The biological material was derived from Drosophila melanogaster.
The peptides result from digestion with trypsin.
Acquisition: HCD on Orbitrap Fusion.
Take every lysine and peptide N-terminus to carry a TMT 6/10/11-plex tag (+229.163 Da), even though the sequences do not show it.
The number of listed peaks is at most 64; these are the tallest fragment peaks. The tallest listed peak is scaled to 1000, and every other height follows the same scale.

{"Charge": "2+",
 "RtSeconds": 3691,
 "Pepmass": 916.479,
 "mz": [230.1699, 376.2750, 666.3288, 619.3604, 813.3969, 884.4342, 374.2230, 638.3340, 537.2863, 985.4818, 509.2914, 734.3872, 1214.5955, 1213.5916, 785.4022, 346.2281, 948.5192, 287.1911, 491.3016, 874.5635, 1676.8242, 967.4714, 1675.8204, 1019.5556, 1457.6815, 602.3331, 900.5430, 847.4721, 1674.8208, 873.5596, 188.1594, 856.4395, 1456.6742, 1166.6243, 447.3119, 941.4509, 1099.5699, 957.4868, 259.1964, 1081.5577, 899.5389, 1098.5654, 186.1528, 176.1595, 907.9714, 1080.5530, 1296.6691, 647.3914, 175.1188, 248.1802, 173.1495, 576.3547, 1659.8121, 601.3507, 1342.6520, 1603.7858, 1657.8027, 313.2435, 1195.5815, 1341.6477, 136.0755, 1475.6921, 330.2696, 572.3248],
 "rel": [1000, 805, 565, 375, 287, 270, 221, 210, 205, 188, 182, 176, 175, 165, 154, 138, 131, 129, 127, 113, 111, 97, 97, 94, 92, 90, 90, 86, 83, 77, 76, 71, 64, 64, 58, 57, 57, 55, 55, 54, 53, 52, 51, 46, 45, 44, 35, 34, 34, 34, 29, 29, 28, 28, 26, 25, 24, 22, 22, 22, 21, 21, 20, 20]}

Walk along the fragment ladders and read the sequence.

The precursor m/z of 916.479 at charge 2+ translates to a neutral mass of 1830.943 Da.

y series, read from the C-terminus, starting from water plus a proton (19.018):
y1 376.2750: +357.2572 = K(+229.16)
y2 491.3016: +115.0266 = D
y3 619.3604: +128.0588 = Q
y4 734.3872: +115.0268 = D
y5 847.4721: +113.0849 = L/I
y6 948.5192: +101.0471 = T
y7 1019.5556: +71.0364 = A
y8 1166.6243: +147.0687 = F
Last y ion to MH+: 665.33 = a gap of unknown composition

b-ion series, N-terminus onward, starting at 1.007 (a proton):
b1 287.1911: +286.1838 = G with the terminal +229.16
b2 374.2230: +87.0319 = S
b3 537.2863: +163.0633 = Y
b4 666.3288: +129.0425 = E
b5 813.3969: +147.0681 = F
b6 884.4342: +71.0373 = A
b7 985.4818: +101.0476 = T
b8 1098.5654: +113.0836 = L/I
b9 1213.5916: +115.0262 = D
b10 1341.6477: +128.0561 = Q
b11 1456.6742: +115.0265 = D
Step from the final b ion to the whole peptide (MH+ - H2O): 357.27 = K(+229.16)

The match is GSYEFATIDQDK (calculated mass 1830.941 Da). Note that the steps do not separate L from I.

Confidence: near certain
Fragment assignments:
m/z 376.2750: y1
m/z 491.3016: y2
m/z 619.3604: y3
m/z 734.3872: y4
m/z 847.4721: y5
m/z 948.5192: y6
m/z 1019.5556: y7
m/z 1166.6243: y8
m/z 287.1911: b1
m/z 374.2230: b2
m/z 537.2863: b3
m/z 666.3288: b4
m/z 813.3969: b5
m/z 884.4342: b6
m/z 985.4818: b7
m/z 1098.5654: b8
m/z 1213.5916: b9
m/z 1341.6477: b10
m/z 1456.6742: b11
m/z 601.3507: y3-H2O
m/z 602.3331: y3-NH3
m/z 967.4714: b7-H2O
m/z 1080.5530: b8-H2O
m/z 1195.5815: b9-H2O
m/z 259.1964: a1
m/z 346.2281: a2
m/z 509.2914: a3
m/z 638.3340: a4
m/z 785.4022: a5
m/z 856.4395: a6
m/z 957.4868: a7
m/z 907.9714: precursor-NH3++
m/z 136.0755: imm(Y)
m/z 230.1699: intact tag
m/z 1081.5577: b8-H2O M+1
m/z 1099.5699: b8 M+1
m/z 1214.5955: b9 M+1
m/z 1342.6520: b10 M+1
m/z 1457.6815: b11 M+1